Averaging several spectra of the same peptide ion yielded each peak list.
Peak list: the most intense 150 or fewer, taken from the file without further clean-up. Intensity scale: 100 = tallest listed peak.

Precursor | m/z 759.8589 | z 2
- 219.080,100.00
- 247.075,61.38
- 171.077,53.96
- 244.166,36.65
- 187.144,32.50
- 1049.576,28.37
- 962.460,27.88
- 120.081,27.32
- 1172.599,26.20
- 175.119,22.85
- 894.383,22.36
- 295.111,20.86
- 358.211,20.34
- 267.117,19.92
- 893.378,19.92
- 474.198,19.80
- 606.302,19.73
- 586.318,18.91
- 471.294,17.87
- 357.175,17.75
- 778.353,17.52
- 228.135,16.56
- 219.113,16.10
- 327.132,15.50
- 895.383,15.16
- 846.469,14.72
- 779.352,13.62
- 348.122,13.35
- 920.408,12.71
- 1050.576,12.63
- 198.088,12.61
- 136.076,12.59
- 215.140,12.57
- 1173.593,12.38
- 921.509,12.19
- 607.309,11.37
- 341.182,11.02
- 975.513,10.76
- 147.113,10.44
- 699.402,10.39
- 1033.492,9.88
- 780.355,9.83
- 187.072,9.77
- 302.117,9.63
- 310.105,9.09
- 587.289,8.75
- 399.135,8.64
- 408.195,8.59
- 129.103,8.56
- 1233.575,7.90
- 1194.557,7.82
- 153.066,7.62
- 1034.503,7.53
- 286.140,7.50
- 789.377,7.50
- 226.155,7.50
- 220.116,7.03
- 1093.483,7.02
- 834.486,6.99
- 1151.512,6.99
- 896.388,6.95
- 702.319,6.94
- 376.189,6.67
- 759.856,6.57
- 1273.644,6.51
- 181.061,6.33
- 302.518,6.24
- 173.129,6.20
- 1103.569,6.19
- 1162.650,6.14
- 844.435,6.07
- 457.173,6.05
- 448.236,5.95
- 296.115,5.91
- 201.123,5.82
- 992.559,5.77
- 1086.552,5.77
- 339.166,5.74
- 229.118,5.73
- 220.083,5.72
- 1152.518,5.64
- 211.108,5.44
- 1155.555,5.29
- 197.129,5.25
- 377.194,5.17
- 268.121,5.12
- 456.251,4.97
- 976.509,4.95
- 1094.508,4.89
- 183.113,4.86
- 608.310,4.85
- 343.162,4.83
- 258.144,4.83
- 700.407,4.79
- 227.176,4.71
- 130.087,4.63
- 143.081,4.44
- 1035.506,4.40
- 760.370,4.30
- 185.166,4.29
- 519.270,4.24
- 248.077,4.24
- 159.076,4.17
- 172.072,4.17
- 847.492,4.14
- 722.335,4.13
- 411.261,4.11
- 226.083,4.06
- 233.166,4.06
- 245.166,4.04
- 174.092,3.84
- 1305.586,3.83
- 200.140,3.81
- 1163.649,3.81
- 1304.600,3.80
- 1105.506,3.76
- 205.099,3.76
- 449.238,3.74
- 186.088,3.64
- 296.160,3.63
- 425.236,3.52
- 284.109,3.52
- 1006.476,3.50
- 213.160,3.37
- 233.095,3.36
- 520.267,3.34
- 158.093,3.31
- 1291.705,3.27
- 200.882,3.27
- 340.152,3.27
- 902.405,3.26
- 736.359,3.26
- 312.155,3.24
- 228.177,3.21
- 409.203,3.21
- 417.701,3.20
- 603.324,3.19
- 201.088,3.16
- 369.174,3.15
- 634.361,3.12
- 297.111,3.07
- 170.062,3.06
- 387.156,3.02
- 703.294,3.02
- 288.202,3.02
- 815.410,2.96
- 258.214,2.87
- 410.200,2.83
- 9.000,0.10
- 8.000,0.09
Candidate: DAVAELMENEEIR, 90%
Molecular formula: C62H103N17O25S
Monoisotopic mass: 1517.7032 Da
Bonds covered: 8 of 12
Protein match: Moderate conductance mechanosensitive channel YbiO (ybiO, P75783)
Peak labels: 175.119 -> y1 | 288.202 -> y2 | 789.377 -> y6 | 920.408 -> y7 | 1033.492 -> y8 | 1233.575 -> y10 | 187.072 -> b2 | 286.140 -> b3 | 357.175 -> b4 | 158.093 -> y1-17 | 902.405 -> y7-18 | 339.166 -> b4-18 | 159.076 -> a2 | 258.144 -> a3 | 759.856 -> precursor(2+) | 760.370 -> precursor(2+) 13C | 1034.503 -> y8 13C | 1035.506 -> y8 13C2

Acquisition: The sample comes from Escherichia coli. Fragmentation method: HCD.